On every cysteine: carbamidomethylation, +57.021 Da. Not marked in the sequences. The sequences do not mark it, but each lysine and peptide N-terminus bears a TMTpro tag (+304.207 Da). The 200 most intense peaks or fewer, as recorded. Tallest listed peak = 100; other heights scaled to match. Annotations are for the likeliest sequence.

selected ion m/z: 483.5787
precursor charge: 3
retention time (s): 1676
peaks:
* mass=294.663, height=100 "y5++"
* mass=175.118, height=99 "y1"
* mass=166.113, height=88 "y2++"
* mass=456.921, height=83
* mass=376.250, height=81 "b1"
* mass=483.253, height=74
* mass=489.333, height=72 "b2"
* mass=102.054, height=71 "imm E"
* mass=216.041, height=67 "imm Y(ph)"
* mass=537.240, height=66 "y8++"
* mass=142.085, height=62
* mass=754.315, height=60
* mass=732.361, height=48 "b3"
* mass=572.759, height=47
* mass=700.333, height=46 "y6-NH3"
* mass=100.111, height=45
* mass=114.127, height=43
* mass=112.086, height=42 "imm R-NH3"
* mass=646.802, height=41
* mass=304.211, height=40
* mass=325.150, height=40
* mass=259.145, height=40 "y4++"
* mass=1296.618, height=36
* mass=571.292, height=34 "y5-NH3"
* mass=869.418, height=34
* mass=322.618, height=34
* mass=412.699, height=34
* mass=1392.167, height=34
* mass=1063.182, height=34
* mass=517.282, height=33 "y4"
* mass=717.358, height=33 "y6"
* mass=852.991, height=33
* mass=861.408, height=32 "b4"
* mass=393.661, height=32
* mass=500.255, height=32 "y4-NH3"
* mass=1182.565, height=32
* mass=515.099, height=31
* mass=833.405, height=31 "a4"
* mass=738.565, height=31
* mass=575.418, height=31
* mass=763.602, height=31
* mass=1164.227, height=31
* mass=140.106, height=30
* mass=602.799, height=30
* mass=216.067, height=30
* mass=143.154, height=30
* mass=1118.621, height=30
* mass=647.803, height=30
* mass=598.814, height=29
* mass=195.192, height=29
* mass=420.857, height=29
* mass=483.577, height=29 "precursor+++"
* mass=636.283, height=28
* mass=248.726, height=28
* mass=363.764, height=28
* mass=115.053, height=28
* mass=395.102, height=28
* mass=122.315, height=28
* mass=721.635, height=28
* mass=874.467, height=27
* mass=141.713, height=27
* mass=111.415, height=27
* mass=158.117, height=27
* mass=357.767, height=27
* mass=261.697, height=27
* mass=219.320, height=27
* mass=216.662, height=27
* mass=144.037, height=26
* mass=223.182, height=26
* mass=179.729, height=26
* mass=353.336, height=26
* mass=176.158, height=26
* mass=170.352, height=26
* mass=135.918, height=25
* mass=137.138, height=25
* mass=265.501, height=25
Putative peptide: ALY(ph)EAGERR
Assignment confidence: 0.99
Could also be: none
Modifications: phosphorylation on Y3 | Elemental formula: C53[13C]7H99N16[15N]2O21P | Calculated mass: 1447.7145 Da | Share of listed intensity explained: 35% | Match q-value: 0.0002 | Species: Homo sapiens | Observed mass: 1447.714 Da

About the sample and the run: Species: Homo sapiens. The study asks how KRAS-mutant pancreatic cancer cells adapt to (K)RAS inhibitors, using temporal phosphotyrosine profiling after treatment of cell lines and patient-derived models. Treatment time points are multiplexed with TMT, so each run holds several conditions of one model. Digestion protease: trypsin. Which instrument and fragmentation? Orbitrap Exploris 480 and HCD.